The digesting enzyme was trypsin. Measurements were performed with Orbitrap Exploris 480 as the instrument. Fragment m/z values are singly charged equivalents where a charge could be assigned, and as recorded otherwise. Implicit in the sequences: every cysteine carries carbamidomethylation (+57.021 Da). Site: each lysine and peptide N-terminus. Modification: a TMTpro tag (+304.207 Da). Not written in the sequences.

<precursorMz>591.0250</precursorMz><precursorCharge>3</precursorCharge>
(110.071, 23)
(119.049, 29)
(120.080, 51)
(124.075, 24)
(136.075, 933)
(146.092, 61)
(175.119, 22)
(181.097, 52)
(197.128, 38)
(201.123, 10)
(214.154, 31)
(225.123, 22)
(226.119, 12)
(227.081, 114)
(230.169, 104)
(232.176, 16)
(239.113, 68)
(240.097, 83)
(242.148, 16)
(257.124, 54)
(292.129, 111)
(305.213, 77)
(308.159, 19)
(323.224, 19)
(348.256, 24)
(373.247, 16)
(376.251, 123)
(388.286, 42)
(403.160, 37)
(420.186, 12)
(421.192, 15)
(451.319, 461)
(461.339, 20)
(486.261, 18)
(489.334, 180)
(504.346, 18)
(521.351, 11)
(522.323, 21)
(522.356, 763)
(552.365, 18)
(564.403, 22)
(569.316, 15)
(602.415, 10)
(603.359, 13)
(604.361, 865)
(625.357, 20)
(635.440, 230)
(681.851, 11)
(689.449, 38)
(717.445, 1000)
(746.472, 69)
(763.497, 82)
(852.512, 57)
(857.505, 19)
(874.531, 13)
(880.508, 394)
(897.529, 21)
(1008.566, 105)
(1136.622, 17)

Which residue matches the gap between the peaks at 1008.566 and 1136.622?
Gap: 128.056 | Match: glutamine (Q) | Residue mass: 128.059

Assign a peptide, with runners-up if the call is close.
* AIDLYQQIAK: near certain

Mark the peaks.
imm(Y)	136.075
QI-CO internal	214.154
QI internal	242.148
QQ internal	257.124
YQ internal	292.129
whole tag	305.213
a1+	348.256
b1+	376.251
YQQ internal	420.186
y1+	451.319
a2+	461.339
b2+	489.334
y2-H2O+	504.346
y2+	522.356
b3+	604.361
y3+	635.440
a4+	689.449
b4+	717.445
y4-NH3+	746.472
y4+	763.497
a5+	852.512
y5-NH3+	874.531
b5+	880.508
b6+	1008.566
b7+	1136.622

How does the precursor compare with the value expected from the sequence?
Theoretical m/z = 591.0252, thus error = -0.3 ppm.

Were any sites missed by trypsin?
No.

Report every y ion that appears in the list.
y1, y2, y3 and y4.

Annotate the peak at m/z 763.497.
The peak at m/z 763.497 belongs to y4+, i.e. the last 4 residues (QIAK), charge 1+.